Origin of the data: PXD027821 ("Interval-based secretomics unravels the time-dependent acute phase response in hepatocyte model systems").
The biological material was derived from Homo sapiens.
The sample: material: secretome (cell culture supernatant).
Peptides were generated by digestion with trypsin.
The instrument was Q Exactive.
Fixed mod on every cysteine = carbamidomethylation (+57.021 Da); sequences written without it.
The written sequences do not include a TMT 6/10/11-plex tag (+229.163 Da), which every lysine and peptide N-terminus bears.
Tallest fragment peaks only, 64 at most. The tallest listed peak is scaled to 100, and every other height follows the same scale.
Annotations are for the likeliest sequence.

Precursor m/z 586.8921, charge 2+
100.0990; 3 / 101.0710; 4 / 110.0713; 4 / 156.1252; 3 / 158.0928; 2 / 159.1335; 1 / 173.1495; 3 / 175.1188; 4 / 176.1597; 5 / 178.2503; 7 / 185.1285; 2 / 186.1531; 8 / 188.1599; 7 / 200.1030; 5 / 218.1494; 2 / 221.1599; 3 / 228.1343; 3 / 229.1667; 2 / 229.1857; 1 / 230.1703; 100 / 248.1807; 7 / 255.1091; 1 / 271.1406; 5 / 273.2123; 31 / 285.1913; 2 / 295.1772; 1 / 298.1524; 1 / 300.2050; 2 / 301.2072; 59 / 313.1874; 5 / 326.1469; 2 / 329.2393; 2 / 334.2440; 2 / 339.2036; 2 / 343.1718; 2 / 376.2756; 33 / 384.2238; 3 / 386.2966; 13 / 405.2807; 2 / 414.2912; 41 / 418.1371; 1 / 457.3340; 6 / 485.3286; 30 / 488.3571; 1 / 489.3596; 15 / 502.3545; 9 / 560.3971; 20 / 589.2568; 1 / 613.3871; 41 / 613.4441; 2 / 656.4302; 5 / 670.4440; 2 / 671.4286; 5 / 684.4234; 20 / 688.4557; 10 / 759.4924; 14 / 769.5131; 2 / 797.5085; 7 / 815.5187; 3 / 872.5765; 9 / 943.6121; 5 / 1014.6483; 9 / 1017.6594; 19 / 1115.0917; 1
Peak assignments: 376.28 is y1 | 489.36 is y2 | 560.40 is y3 | 688.46 is y4 | 759.49 is y5 | 872.58 is y6 | 301.21 is b1 | 414.29 is b2 | 485.33 is b3 | 613.39 is b4 | 684.42 is b5 | 797.51 is b6 | 670.44 is y4-H2O | 671.43 is y4-NH3 | 273.21 is a1 | 386.30 is a2 | 457.33 is a3 | 656.43 is a5 | 769.51 is a6 | 185.13 is LA internal | 200.10 is AQ internal | 271.14 is AQA internal | 313.19 is LAQ internal | 384.22 is LAQA internal | 101.07 is immonium Q | 230.17 is tag ion
Matches: {"ALAQAIK": "80%", "ALAQALK": "15%"}
These differ only by I and L, which have the same mass.